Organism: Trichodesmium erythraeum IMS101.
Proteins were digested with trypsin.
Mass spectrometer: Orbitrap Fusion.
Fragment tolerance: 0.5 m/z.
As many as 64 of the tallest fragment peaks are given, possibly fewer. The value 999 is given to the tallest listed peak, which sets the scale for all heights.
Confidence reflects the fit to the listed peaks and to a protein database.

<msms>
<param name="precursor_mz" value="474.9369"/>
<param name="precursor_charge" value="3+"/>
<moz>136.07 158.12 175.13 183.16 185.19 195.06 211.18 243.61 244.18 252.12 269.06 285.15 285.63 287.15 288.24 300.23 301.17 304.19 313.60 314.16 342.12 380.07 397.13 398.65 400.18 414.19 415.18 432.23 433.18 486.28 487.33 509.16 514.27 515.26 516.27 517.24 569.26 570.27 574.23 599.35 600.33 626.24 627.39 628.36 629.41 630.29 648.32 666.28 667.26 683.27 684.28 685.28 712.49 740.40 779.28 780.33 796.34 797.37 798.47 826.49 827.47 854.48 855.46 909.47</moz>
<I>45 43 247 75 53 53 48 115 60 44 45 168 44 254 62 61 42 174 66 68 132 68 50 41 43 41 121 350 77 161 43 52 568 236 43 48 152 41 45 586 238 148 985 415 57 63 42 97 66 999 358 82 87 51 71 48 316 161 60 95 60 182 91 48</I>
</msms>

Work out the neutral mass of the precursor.
1421.789 Da = 3 × (m/z − 1.00728).

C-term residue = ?
It is arginine (R).

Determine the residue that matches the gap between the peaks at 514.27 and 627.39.
It works out to 113.12, which fits leucine or isoleucine (L/I) (residue mass 113.08).

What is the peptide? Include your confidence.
{"FRPLLIGGHQER": "confident"}

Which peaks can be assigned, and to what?
y1 = 175.13 | y4++ = 285.15 | b2-NH3 or y2-NH3 = 287.15 | b2 or y2 = 304.19 | y6++ = 342.12 | y7++ = 398.65 | y3-H2O = 414.19 | y3-NH3 = 415.18 | y3 = 432.23 | y3 M+1 = 433.18 | a4 = 486.28 | b4 = 514.27 | b4 M+1 = 515.26 | y4 = 569.26 | y4 M+1 = 570.27 | a5 = 599.35 | y5 = 626.24 | b5 = 627.39 | b5 M+1 = 628.36 | y6-NH3 = 666.28 | y6 = 683.27 | y6 M+1 = 684.28 | b6 = 740.40 | y7 = 796.34 | y7 M+1 = 797.37 | b8 = 854.48 | b8 M+1 = 855.46 | y8 = 909.47

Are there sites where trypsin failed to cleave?
Zero.

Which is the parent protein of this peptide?
Cysteine desulfurase (Tery_4134, Q10X82), residues 220 to 231; it is shared, with other genes numbering 1.

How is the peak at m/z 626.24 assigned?
The signal at m/z 626.24 corresponds to y5, namely the last 5 residues (GHQER), charge 1+.